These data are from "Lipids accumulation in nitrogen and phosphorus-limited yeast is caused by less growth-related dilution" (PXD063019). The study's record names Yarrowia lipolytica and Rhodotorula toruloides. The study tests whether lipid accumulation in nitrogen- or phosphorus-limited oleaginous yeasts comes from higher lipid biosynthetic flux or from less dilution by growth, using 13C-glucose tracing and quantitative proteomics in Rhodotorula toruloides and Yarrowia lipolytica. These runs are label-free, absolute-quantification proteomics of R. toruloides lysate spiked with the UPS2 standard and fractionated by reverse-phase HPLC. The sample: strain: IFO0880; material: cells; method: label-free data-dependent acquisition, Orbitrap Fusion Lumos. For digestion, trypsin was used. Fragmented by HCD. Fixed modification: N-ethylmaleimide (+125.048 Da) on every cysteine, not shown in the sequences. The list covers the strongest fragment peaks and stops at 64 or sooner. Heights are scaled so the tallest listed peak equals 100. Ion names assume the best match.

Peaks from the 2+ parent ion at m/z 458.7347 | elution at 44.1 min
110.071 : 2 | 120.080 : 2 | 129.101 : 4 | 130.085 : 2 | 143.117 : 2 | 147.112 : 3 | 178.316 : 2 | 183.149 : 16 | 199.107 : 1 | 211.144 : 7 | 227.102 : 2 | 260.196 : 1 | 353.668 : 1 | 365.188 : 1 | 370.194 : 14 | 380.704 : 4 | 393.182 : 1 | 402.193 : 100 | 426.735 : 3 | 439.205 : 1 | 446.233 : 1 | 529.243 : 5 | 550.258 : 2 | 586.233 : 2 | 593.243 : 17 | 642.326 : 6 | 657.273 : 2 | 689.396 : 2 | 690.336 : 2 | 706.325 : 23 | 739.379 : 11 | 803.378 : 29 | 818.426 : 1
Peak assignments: 147.11 y1+; 365.19 y3+; 593.24 y4+; 706.33 y5+; 353.67 y5++; 803.38 y6+; 402.19 y6++; 211.14 b2+; 129.10 y1-H2O+; 130.09 y1-NH3+; 529.24 y4-CH4SO+; 642.33 y5-CH4SO+; 739.38 y6-CH4SO+; 370.19 y6-CH4SO++; 183.15 a2+; 426.74 parent-CH4SO++; 586.23 internal-PICM(ox); 657.27 internal-PICM(ox)A
ID: LPICM(ox)AK, 99%
PTMs: oxidation on M5; Monoisotopic mass: 915.4558 Da; Mass error: -1.0 ppm; Share of listed intensity explained: 90%; Bond coverage: 5 of 6; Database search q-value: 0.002; Measured neutral mass: 915.455 Da